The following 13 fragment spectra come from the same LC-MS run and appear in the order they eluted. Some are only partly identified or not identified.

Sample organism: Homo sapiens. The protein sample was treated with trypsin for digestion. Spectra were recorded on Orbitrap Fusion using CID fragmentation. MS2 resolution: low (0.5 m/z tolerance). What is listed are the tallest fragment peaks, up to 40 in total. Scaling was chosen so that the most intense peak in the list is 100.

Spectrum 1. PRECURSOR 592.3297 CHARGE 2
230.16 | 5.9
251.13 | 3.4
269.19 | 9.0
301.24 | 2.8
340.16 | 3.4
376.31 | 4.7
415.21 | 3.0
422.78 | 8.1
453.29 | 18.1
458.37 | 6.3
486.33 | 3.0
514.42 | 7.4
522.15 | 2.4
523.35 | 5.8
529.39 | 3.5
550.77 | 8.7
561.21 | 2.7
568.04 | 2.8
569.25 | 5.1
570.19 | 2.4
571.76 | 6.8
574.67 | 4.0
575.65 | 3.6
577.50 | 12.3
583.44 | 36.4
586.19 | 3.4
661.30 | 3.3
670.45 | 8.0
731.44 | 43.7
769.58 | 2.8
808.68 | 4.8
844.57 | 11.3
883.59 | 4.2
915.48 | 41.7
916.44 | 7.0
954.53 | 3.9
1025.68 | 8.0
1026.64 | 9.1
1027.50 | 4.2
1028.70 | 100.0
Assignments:
251.13,y2-H2O
269.19,y2
340.16,y3
453.29,y4
529.39,b3
583.44,prec-H2O++
731.44,b5
844.57,b6
915.48,b7
916.44,b7 M+1
1028.70,b8
Best match: [+229.1629]-DALSDLALH
Conf.: 95%
Mass error: +0.1 ppm | Protein: T-complex protein 1 subunit delta (CCT4, P50991) | Protein's organism: Homo sapiens | Measured neutral mass: 1182.645 Da

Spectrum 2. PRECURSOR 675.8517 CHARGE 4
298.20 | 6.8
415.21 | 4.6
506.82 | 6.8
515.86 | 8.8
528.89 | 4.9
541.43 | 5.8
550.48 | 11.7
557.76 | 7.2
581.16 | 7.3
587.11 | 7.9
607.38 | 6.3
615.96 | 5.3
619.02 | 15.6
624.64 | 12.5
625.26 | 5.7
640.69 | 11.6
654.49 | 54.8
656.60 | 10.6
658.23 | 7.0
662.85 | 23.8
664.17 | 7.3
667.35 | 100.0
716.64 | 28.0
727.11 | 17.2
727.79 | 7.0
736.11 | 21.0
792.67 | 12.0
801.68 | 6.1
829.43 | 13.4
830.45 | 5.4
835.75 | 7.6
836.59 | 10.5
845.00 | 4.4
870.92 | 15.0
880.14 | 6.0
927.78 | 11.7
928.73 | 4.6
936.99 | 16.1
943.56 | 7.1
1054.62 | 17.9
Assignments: none
Best match: none found
Measured neutral mass: 2699.378 Da

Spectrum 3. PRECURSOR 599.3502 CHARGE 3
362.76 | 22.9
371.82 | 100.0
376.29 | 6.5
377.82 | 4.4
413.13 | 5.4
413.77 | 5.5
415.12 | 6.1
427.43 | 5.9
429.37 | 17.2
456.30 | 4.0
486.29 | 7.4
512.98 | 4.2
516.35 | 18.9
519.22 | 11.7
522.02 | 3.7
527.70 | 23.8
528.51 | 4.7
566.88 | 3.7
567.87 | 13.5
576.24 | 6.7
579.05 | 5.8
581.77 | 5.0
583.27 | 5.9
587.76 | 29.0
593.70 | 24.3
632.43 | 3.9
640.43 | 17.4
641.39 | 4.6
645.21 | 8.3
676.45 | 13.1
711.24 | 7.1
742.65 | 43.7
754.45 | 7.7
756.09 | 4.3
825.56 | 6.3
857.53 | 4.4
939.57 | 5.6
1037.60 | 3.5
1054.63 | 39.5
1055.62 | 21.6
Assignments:
371.82,y5++
376.29,y1
429.37,y6++
456.30,b2
486.29,y7++
516.35,y3
519.22,b8-H2O++ or b8-NH3++
522.02,y8++
527.70,b8++
579.05,y9++
593.70,prec-H2O+++
640.43,b4
641.39,b4 M+1
645.21,y4
676.45,b11++
742.65,y5
754.45,b5
825.56,b6
857.53,y6
939.57,b7
1037.60,b8-NH3
1054.63,b8
1055.62,b8 M+1
Best match: [+229.1629]-LIAINANDPEAS[-18.0106]K[+229.1629]
Conf.: 90%
Mass error: +2.4 ppm | Protein: Inorganic pyrophosphatase 2, mitochondrial (PPA2, Q9H2U2) | Protein's organism: Homo sapiens | Measured neutral mass: 1795.029 Da

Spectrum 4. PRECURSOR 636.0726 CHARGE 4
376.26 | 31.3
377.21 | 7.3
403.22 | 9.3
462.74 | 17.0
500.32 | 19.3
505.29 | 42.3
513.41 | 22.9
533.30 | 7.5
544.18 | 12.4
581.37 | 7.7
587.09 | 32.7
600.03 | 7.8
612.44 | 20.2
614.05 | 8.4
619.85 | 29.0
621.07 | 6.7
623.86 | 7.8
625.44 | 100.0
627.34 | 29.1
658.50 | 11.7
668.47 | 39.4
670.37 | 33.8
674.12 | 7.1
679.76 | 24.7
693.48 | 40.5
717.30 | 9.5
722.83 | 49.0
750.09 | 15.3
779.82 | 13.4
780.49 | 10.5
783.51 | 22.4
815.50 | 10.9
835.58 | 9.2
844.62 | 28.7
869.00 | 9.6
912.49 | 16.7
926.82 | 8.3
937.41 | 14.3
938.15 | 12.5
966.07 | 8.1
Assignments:
376.26,y1
377.21,y1 M+1
505.29,y2
513.41,b3
612.44,b4
668.47,y3
693.48,b10++
722.83,y9++
750.09,b11++
779.82,y10++
783.51,y4
815.50,b12++
835.58,y11-H2O++
844.62,y11++
912.49,y5
937.41,b14++
Best match: [+229.1629]-VLAVNQENEHLMEDYEK[+229.1629] and a sodium ion in place of a proton (+21.982 Da), position not fixed by the fragments
Conf.: 90%
Protein: Alpha-actinin-4 (ACTN4, O43707) | Protein's organism: Homo sapiens | Measured neutral mass: 2540.261 Da

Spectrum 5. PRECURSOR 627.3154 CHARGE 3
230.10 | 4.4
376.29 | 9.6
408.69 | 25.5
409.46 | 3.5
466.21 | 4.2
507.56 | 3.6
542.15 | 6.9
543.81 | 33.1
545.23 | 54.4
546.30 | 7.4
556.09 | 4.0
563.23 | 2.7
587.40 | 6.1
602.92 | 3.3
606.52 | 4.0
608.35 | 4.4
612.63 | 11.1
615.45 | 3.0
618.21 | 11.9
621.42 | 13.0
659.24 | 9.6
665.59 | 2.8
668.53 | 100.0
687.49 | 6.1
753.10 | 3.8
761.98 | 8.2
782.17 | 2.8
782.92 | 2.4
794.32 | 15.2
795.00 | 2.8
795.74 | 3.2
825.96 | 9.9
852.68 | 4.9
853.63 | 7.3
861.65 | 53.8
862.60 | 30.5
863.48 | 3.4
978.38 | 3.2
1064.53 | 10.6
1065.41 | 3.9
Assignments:
376.29,y1
543.81,b7++
545.23,b3
546.30,b3 M+1
587.40,b8++
602.92,y8++
608.35,y3
621.42,prec-H2O+++
659.24,y9-H2O++ or b4-NH3
668.53,y9++
687.49,b10++
794.32,y5
Best match: [+229.1629]-SIDMSWDSVTMK[+229.1629], carrying a sodium ion in place of a proton (+21.982 Da) at an undetermined site
Conf.: 90%
Protein: Poly(U)-binding-splicing factor PUF60 (PUF60, Q9UHX1) | Protein's organism: Homo sapiens | Measured neutral mass: 1878.924 Da

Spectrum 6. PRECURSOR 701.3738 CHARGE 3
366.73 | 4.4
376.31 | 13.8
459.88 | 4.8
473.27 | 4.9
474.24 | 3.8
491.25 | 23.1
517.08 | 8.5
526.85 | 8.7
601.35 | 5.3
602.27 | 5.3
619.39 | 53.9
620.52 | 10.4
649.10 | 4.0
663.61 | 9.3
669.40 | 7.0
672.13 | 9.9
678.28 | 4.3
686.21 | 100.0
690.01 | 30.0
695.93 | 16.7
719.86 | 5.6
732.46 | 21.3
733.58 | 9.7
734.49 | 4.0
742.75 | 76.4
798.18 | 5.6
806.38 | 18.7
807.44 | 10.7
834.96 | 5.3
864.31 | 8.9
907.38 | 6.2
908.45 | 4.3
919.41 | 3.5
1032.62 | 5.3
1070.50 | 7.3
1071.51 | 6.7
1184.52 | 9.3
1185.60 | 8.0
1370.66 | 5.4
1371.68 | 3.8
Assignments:
366.73,y4++
376.31,y1
459.88,y5++
473.27,y2-H2O
491.25,y2
517.08,y6++
526.85,b7-H2O++
601.35,y3-H2O
619.39,y3
620.52,y3 M+1
649.10,y8++
686.21,b9++
732.46,y4
733.58,y4 M+1
742.75,b10++
806.38,b5 or b11++
864.31,b12++
907.38,b6
908.45,b6 M+1
1032.62,y6
1070.50,b7
1184.52,b8
1185.60,b8 M+1
1370.66,b9
1371.68,b9 M+1
Best match: [+229.1629]-TNFDVTYNWIQDK[+229.1629]
Conf.: 99%
Mass error: +5.2 ppm | Protein: Endoplasmic reticulum resident protein 44 (ERP44, Q9BS26) | Protein's organism: Homo sapiens | Measured neutral mass: 2101.100 Da

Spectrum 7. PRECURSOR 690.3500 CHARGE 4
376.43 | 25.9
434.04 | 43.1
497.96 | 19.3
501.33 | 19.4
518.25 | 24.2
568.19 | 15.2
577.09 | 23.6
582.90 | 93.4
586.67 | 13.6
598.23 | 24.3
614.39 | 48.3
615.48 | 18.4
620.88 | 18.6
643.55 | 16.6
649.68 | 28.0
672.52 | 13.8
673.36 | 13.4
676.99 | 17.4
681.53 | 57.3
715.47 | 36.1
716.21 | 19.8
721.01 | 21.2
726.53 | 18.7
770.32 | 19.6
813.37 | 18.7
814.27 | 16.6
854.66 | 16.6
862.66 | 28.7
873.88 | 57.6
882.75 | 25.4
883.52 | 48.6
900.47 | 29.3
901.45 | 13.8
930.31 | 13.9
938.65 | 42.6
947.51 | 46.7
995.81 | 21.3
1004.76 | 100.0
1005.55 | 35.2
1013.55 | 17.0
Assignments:
376.43,b5++
434.04,b6++
497.96,b7++
501.33,b3
577.09,b9++
598.23,y4
614.39,b4
615.48,b4 M+1
726.53,y5
813.37,y6
854.66,y14++
873.88,b14++
900.47,y7
901.45,y7 M+1
930.31,b15++
1004.76,y17++
1013.55,y8
Best match: [+229.1629]-AVTLHDQGTAQWADLSSQFYLR with a sodium ion in place of a proton (+21.982 Da) (unlocalised)
Conf.: 90%
Protein: Ubiquitin-like modifier-activating enzyme 1 (UBA1, P22314) | Protein's organism: Homo sapiens | Measured neutral mass: 2757.371 Da

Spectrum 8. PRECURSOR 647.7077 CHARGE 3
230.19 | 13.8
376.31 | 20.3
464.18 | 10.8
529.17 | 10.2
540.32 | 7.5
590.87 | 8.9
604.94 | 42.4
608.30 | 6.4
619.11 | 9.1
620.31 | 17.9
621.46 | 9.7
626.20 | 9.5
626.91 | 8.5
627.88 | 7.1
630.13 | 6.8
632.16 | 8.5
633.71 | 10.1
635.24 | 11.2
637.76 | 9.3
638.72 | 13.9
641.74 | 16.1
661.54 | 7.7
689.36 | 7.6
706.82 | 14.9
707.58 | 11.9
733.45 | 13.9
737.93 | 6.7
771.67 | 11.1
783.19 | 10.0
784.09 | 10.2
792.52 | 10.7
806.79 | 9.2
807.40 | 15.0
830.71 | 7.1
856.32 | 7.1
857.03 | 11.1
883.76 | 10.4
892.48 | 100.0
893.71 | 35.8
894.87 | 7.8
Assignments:
376.31,y1
540.32,b8++
604.94,b9++
620.31,y3
621.46,y3 M+1
641.74,prec-H2O+++
661.54,b10++
733.45,y4
771.67,y11++
807.40,y12++
Best match: [+229.1629]-VAESTQVLELPFK[+229.1629] with a sodium ion in place of a proton (+21.982 Da) (unlocalised)
Conf.: 40%
Competing matches: none of these (prob. 60%)
Measured neutral mass: 1940.101 Da

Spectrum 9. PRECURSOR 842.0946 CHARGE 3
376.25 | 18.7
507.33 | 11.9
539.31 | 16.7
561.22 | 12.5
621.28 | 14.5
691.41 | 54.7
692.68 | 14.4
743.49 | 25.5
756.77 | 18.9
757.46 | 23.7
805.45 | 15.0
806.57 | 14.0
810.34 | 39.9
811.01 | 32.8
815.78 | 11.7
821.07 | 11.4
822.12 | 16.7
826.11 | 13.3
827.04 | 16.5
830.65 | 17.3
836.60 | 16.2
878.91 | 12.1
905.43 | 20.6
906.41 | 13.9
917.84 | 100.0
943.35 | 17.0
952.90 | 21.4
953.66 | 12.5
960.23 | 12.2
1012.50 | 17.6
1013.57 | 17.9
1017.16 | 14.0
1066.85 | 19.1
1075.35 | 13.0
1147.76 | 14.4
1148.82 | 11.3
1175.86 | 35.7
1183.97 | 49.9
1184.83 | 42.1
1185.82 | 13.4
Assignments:
376.25,y1
507.33,y2
621.28,b3
691.41,y4
756.77,y11++
810.34,b11++
905.43,y6
906.41,y6 M+1
917.84,b13++
952.90,b14++ or y14++
1012.50,b6
1017.16,y15++
Best match: [+229.1629]-YVEVYEINNEDVDALMK[+229.1629] plus a sodium ion in place of a proton (+21.982 Da), site not determined
Conf.: 90%
Protein: G-rich sequence factor 1 (GRSF1, Q12849) | Protein's organism: Homo sapiens | Measured neutral mass: 2523.262 Da

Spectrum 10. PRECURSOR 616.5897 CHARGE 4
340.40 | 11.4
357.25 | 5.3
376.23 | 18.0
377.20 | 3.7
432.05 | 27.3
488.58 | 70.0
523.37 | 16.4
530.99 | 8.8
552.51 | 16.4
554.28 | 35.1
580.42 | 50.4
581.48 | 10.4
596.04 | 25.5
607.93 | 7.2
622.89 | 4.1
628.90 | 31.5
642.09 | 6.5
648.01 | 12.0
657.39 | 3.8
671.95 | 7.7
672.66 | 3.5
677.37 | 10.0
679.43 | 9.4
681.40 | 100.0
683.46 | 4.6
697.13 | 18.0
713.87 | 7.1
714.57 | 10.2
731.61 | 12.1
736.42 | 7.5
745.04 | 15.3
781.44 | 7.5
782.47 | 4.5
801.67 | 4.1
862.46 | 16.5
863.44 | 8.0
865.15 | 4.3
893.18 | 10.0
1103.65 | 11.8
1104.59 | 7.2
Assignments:
340.40,y4++ or b2-H2O
376.23,y1
377.20,y1 M+1
488.58,b9++
523.37,y2
552.51,b10++
580.42,y3
581.48,y3 M+1
657.39,b12++
671.95,y10-H2O++
679.43,y4
713.87,b13++
745.04,y11++
801.67,y12++
862.46,b8
863.44,b8 M+1
893.18,b16++
1103.65,b10
1104.59,b10 M+1
Best match: [+229.1629]-AGGSASAMLQPLLDN[+0.9840]QVGFK[+229.1629]
Conf.: 65%
Competing matches: [+229.1629]-AGGSASAMLQPLLDNQ[+0.9840]VGFK[+229.1629] (prob. 15%); [+229.1629]-AGGSASAMLQ[+0.9840]PLLDNQVGFK[+229.1629] (prob. 5%); none of these (prob. 15%)
Protein: Proteasome subunit beta type-1 (PSMB1, P20618) | Protein's organism: Homo sapiens | Measured neutral mass: 2462.330 Da

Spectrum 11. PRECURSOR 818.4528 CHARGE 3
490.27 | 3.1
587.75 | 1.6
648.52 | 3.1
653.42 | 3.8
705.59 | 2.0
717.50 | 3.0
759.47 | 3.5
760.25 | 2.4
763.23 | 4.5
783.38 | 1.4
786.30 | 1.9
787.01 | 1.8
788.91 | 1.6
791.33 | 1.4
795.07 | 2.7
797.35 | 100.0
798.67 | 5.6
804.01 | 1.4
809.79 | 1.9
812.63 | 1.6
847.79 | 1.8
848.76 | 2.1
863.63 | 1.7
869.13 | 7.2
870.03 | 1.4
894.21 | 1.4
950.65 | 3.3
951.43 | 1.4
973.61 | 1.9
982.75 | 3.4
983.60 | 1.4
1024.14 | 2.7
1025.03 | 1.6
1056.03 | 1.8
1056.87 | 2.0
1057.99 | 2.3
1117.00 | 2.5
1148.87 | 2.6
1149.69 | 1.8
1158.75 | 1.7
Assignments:
490.27,b2
717.50,y4
759.47,b5
763.23,b12++
797.35,y12++
869.13,b14++
982.75,y16++
Best match: [+229.1629]-IFPGDTILETGEVIPPM[+15.9949]K[+229.1629] with a sodium ion in place of a proton (+21.982 Da); the site is not settled
Conf.: 40%
Competing matches: none of these (prob. 60%)
Measured neutral mass: 2452.337 Da

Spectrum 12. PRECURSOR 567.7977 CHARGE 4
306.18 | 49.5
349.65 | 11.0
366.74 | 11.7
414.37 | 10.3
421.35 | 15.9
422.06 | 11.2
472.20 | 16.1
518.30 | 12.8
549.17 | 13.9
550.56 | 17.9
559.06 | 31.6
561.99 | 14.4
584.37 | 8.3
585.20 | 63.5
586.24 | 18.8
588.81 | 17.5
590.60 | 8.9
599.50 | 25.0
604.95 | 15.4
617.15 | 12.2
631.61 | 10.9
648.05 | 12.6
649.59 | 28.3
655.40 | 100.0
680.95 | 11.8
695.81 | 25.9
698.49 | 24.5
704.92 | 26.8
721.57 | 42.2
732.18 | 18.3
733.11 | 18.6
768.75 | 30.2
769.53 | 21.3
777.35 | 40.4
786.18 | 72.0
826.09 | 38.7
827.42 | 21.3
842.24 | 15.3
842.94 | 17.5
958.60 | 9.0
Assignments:
306.18,y2
366.74,y6++
472.20,b2
549.17,y4
561.99,y14+++
585.20,b3
586.24,b3 M+1
599.50,y10++
604.95,b8++
695.81,b10-H2O++
698.49,b4
704.92,b10++
721.57,y12++
732.18,y6
768.75,b11++
786.18,y13++
826.09,b12++
827.42,b5
842.24,y14++ or y7-H2O
958.60,b6
Best match: [+229.1629]-EILLEMIHSIQNS[-18.0106]QDMR
Conf.: 80%
Competing matches: [+229.1629]-EILLEMIHSIQNSQD[-18.0106]MR (prob. 5%)
Protein: BAG family molecular chaperone regulator 2 (BAG2, O95816) | Protein's organism: Homo sapiens | Measured neutral mass: 2267.162 Da

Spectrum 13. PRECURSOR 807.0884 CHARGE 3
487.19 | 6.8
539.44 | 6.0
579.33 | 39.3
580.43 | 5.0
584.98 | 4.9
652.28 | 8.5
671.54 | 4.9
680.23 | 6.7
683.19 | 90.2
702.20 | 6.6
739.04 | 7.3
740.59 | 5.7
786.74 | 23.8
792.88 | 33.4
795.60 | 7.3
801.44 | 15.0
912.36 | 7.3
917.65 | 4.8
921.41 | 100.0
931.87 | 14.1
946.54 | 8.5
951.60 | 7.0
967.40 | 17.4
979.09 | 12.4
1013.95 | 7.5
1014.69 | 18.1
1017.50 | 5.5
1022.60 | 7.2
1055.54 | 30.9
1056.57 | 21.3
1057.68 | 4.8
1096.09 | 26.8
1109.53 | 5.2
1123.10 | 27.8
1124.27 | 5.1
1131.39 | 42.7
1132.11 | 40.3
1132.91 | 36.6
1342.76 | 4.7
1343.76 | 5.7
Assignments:
487.19,y5
579.33,b3
580.43,b3 M+1
652.28,a4 or b9++
671.54,y7
680.23,b4
702.20,b10++
740.59,y15++
801.44,prec-H2O+++
921.41,y18++
931.87,b15++
946.54,y10
967.40,b16++
1013.95,y20++
1017.50,y11
1123.10,b20++
1342.76,y14
Best match: [+229.1629]-YADTLFDILVAGSMLAPGGTR with a sodium ion in place of a proton (+21.982 Da); the site is not settled
Conf.: 40%
Competing matches: none of these (prob. 60%)
Measured neutral mass: 2418.243 Da